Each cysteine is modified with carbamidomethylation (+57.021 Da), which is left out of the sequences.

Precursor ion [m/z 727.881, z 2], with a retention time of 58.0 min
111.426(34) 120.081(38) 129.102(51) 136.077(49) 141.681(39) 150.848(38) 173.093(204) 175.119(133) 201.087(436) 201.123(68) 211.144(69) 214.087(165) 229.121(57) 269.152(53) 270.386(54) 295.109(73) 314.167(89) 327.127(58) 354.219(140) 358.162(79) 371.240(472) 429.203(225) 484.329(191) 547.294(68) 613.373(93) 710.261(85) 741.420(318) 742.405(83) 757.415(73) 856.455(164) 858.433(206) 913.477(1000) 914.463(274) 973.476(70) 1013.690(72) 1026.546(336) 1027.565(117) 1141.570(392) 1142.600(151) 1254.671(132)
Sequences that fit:
  AELDIGDQEIPVR [99%]
Calculated mass: 1453.7413 Da; Observed mass: 1453.747 Da; Stretches of unproven order: A1-E2, P11-V12
Explained peaks: 913.48 y8, 371.24 y3, 201.09 b2, 1141.57 y10, 1026.55 y9, 741.42 y6, 429.20 b4, 173.09 a2, 484.33 y4, 856.46 y7, 354.22 y3-NH3, 175.12 y1, 1254.67 y11, 613.37 y5, 314.17 b3, 358.16 internal ELD, 211.14 internal IP

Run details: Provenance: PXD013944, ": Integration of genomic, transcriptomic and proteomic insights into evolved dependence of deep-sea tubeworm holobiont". Sample details: organism: Paraescarpia echinospica with endosymbiont; material: trophosome; setting: deep-sea cold seep. The protease used was trypsin. Measured on LTQ Orbitrap.